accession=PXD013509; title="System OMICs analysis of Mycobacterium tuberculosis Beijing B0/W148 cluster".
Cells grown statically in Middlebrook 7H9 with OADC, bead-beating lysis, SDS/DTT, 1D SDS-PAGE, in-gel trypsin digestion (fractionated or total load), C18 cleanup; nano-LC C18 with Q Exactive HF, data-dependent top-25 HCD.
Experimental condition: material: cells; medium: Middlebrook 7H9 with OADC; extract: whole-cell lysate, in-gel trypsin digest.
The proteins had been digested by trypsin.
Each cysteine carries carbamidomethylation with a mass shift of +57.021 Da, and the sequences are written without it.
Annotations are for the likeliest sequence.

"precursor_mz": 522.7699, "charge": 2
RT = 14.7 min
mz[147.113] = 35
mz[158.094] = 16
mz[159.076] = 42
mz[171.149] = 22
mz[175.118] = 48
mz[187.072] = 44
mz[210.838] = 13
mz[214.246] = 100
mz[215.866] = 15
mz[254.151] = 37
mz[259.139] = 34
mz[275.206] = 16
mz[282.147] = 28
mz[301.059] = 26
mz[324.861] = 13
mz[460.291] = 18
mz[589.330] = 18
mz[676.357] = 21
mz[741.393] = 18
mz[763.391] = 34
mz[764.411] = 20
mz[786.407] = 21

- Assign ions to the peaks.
  147.113: y1; 275.206: y2; 460.291: y4; 589.330: y5; 676.357: y6; 763.391: y7; 282.147: b3; 254.151: a3

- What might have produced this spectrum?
  1. [Gln->pyro-Glu]-QGISSENAKK | very high

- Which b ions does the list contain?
  b3.

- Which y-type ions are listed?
  y1, y2, y4, y5, y6 and y7.

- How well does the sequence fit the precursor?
  Using the theoretical m/z of 522.7696, one obtains an error of +0.5 ppm.